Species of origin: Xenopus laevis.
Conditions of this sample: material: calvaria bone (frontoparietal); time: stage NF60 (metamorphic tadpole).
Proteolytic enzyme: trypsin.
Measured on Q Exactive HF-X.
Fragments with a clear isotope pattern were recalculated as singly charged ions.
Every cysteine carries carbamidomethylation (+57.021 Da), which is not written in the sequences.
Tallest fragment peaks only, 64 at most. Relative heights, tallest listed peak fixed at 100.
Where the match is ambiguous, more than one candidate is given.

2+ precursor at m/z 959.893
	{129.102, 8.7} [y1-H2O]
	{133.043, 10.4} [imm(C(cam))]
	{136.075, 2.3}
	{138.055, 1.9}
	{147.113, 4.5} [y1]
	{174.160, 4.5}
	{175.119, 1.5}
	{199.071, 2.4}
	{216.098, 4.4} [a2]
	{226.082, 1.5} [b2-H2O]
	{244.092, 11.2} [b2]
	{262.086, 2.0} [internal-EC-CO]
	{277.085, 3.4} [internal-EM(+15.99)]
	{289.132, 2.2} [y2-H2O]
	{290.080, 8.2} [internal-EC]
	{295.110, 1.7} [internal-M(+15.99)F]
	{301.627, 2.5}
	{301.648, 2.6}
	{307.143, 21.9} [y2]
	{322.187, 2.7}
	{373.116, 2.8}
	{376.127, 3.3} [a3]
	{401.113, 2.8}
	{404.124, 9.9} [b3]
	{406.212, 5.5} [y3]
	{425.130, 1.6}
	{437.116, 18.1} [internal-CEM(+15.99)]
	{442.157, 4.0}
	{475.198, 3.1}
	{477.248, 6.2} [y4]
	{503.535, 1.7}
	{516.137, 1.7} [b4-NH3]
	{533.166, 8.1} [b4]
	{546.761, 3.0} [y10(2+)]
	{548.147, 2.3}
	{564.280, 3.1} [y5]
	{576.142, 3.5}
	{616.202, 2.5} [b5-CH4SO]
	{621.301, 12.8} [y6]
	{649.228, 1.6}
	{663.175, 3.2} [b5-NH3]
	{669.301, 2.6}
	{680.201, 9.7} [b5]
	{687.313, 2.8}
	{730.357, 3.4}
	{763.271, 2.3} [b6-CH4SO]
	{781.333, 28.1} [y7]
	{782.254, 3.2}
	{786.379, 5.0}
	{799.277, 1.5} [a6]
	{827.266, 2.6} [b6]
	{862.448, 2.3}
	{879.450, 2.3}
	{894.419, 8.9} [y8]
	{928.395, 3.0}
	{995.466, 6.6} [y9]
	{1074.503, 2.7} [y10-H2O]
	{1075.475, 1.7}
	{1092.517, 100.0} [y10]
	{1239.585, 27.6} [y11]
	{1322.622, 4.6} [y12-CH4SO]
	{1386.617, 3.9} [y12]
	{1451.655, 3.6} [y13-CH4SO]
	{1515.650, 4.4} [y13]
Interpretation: NECEM(+15.99)FPTICGSAVCK
Probability correct: 99%
Formula: C77H123N21O28S4 | Bonds covered: 14 of 15 | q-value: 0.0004